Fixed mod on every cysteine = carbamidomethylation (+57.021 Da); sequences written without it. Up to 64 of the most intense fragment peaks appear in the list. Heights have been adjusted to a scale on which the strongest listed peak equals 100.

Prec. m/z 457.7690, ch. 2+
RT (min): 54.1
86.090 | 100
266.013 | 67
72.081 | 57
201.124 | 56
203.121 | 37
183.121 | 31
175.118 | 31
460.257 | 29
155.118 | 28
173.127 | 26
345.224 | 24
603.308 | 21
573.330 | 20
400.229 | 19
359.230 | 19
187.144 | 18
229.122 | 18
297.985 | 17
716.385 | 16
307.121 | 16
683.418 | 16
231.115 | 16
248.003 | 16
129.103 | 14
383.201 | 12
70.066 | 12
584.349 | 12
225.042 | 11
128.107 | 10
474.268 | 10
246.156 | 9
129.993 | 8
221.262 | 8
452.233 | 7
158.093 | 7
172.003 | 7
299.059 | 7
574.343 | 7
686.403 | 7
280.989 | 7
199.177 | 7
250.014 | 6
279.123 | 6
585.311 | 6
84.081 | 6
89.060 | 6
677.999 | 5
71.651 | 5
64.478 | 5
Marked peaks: y1+ = 175.118, y2+ = 246.156, y3+ = 345.224, y4+ = 460.257, y5+ = 573.330, b2+ = 229.122, y1-NH3+ = 158.093, a2+ = 201.124, immonium V = 72.081
Proposed peptides:
1. EVLLDVAR: 99%
Modified residues: none; Theoretical neutral mass: 913.5233 Da; Mass error: +0.2 ppm; Intensity explained: 28%; Stretches of unproven order: E1-V2

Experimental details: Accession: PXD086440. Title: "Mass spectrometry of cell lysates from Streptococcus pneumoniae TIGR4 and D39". The study's record names Streptococcus pneumoniae TIGR4 and Streptococcus pneumoniae D39. Cell lysates of Streptococcus pneumoniae strains TIGR4, a TIGR4 prp deletion mutant and D39 were fractionated by size-exclusion chromatography to identify an unknown protease. Protein bands from SDS-PAGE of the collected fractions were excised and identified by LC-MS/MS. The sample: strain: TIGR4; genotype: wild type; material: cell lysate; extract: size-exclusion fractions 4-5, >10 kDa, SDS-PAGE band. Proteolysis: trypsin. Spectra were acquired on Q Exactive HF.